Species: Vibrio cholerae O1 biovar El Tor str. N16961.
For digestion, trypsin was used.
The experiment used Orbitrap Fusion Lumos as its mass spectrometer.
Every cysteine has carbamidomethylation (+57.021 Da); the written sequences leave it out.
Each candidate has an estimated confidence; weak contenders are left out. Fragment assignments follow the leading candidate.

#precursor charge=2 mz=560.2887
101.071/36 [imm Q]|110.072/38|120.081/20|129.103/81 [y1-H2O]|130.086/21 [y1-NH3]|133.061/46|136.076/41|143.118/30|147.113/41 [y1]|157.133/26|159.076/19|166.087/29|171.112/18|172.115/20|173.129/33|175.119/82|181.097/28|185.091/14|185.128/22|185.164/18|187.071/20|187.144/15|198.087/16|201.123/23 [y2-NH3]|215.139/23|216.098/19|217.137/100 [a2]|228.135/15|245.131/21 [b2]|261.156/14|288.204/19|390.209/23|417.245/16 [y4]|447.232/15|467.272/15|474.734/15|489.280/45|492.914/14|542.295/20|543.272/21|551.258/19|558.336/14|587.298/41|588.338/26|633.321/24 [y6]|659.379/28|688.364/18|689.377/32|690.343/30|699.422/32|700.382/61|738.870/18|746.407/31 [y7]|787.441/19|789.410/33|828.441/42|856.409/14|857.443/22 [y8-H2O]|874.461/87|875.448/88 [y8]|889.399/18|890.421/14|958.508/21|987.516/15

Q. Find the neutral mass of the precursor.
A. The value is 1118.563 Da, the product of (m/z − 1.00728) and 2.

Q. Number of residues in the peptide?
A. Length: 10 residues.

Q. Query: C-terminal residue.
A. Lysine, i.e. K.

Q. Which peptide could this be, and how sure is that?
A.
#1 MIELSEQAAK - 99%

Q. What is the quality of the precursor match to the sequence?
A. The error is -1.2 ppm relative to the theoretical m/z of 560.2894.

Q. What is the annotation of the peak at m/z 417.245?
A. m/z 417.245, ion y4, the last 4 residues (QAAK), charge 1+.